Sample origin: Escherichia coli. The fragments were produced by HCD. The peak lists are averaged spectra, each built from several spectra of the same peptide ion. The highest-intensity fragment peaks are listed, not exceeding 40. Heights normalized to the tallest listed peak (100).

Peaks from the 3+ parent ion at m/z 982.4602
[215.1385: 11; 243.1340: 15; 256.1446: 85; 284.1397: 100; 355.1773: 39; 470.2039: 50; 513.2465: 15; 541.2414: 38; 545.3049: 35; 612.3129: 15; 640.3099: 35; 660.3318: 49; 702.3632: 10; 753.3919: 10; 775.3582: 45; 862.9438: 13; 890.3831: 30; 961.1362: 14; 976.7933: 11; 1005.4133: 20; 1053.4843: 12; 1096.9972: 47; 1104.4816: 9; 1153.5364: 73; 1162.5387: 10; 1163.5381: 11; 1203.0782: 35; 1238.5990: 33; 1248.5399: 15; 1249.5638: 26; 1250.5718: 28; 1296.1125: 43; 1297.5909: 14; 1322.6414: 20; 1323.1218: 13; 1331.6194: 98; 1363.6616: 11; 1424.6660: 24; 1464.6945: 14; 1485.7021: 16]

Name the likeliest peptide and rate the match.
- PWADAVISNRPFAGNTGSVDDN[Deamidated]DEIQR (confidence 99%)

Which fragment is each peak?
545.3049 (y4), 660.3318 (y5), 775.3582 (y6), 890.3831 (y7), 1005.4133 (y8), 1104.4816 (y9), 1248.5399 (y11), 1053.4843 (y19++), 1096.9972 (y20++), 1153.5364 (y21++), 1203.0782 (y22++), 1238.5990 (y23++), 1296.1125 (y24++), 1331.6194 (y25++), 1424.6660 (y26++), 284.1397 (b2), 355.1773 (b3), 470.2039 (b4), 541.2414 (b5), 640.3099 (b6), 753.3919 (b7), 256.1446 (a2), 513.2465 (a5), 612.3129 (a6), 976.7933 (parent-NH3+++), 215.1385 (int(EI-CO)), 243.1340 (int(EI))

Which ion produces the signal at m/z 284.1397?
At m/z 284.1397 the ion is b2, which denotes the first 2 residues (PW), charge 1+.

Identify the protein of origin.
Putative acyl-CoA thioester hydrolase YbhC (ybhC, P46130), residues 373 to 399.

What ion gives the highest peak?
The peak at m/z 284.1397 is the ion b2, which here means the first 2 residues (PW), charge 1+.

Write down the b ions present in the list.
b2, b3, b4, b5, b6 and b7.